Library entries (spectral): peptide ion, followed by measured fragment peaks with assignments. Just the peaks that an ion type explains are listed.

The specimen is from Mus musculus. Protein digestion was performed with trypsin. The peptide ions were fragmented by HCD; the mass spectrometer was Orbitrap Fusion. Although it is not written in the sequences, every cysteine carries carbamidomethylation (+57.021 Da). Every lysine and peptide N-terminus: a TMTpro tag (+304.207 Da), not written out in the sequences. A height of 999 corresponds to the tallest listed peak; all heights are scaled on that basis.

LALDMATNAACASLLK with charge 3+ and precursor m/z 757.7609
(104.053) 160 imm M
(305.215) 155 intact tag
(418.299) 217 b_1
(451.321) 999 y_1
(489.337) 215 b_2
(564.405) 629 y_2
(602.420) 125 b_3
(677.490) 196 y_3
(689.453) 246 a_4
(717.447) 723 b_4
(764.521) 260 y_4
(835.557) 111 y_5
(848.487) 340 b_5
(919.525) 352 b_6
(995.586) 167 y_6
(1020.572) 145 b_7
(1205.652) 179 b_9
(1276.687) 108 b_10
Match probability: 0.99

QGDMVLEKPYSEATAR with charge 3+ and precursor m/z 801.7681
(175.119) 553 y_1
(305.215) 373 intact tag
(418.242) 230 y_4
(433.274) 280 b_1
(605.323) 586 b_3
(663.872) 318 y_9++
(736.371) 339 b_4
(755.440) 603 b_8++
(835.432) 429 b_5
(894.437) 999 y_8
(899.990) 383 y_13++
(948.516) 372 b_6
Match probability: 0.99

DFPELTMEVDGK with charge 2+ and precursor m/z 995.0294
(227.103) 55 internal-PE
(305.216) 179 intact tag
(420.243) 999 b_1
(451.321) 175 y_1
(508.343) 787 y_2
(539.317) 249 a_2
(567.311) 473 b_2
(623.369) 274 y_3
(722.437) 268 y_4
(793.406) 356 b_4
(833.466) 65 y_5-H2O
(851.481) 201 y_5
(878.497) 75 a_5
(906.489) 224 b_5
(982.518) 190 y_6
(986.026) 203 precursor-H2O++
(989.527) 77 b_6-H2O
(1007.540) 133 b_6
(1083.566) 268 y_7
(1138.585) 67 b_7
(1196.654) 143 y_8
(1267.619) 241 b_8
(1366.687) 103 b_9
(1422.747) 332 y_10
(1481.715) 295 b_10
(1569.818) 147 y_11
Match probability: 0.99